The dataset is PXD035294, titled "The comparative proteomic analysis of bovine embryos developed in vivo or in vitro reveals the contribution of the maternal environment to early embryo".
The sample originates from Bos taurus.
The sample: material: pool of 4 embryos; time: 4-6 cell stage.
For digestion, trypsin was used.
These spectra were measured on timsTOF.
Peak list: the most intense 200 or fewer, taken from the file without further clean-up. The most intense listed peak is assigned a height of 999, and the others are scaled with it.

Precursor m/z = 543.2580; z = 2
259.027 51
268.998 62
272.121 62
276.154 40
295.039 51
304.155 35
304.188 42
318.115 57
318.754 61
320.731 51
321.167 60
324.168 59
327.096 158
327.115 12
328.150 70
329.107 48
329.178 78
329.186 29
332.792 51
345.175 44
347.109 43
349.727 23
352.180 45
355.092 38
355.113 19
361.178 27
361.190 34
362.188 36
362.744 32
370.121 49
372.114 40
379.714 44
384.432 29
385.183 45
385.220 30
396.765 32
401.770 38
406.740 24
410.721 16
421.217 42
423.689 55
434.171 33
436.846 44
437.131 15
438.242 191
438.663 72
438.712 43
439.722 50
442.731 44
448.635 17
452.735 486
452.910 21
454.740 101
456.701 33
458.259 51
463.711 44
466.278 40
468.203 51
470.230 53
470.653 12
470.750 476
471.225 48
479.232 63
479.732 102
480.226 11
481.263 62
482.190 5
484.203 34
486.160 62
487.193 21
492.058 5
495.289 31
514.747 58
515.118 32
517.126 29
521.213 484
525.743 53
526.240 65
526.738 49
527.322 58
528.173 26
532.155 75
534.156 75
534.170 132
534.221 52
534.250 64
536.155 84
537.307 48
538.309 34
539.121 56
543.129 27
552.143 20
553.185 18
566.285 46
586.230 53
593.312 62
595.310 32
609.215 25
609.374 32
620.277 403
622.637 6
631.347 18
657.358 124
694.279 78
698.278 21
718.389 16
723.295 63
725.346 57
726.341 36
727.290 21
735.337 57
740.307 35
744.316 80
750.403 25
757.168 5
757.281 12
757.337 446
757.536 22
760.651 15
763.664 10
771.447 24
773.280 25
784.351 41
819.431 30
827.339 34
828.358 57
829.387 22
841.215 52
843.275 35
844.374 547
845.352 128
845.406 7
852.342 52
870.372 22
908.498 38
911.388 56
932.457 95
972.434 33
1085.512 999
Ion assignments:
precursor: 1085.51
y7: 844.37
y4: 521.21
y6: 757.34
y5: 620.28
b4: 329.18
precursor-H2O^2: 534.25
y8^2: 479.23
int SHV: 324.17
y9^2: 514.75
b7: 725.35
b9: 911.39
y8-H2O^2: 470.23
y2: 304.16
y6-NH3: 740.31
y3: 361.19
y7-NH3: 827.34
Peptide call: GALSHVC[Carbamidomethyl]GER - 99%
Molecular formula: C43H72N16O15S | Calculated monoisotopic mass: 1084.5084 Da | Mass error: -6.4 ppm | Cleavages seen: 9 of 9 | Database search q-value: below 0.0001 | Protein match: Inositol polyphosphate 1-phosphatase (INPP1, P21327) | Protein positions: 275-284 | Measured neutral mass: 1084.501 Da | Order not fixed by the main ion series: none